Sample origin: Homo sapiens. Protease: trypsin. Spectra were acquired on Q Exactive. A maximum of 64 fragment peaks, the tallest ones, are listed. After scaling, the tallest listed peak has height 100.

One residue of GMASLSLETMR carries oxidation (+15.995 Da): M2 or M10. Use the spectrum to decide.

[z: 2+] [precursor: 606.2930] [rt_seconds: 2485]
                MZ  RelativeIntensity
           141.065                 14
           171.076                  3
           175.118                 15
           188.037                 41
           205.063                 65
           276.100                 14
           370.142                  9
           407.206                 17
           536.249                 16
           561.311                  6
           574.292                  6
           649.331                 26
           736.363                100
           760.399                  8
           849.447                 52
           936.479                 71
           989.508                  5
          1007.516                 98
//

The modified residue is M2: GM[Oxidation]ASLSLETMR. Modification at M2 explains y6+ at 736.363, y8+ at 936.479 and y9+ at 1007.516; modification at M10 does not.

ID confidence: 99%
Assigned peaks: b2-CH4SO+ (141.065); y1+ (175.118); b2+ (205.063); b3+ (276.100); y3+ (407.206); y4+ (536.249); precursor-CH4SO++ (574.292); y5+ (649.331); y6+ (736.363); y7+ (849.447); y8+ (936.479); y9-H2O+ (989.508); y9+ (1007.516)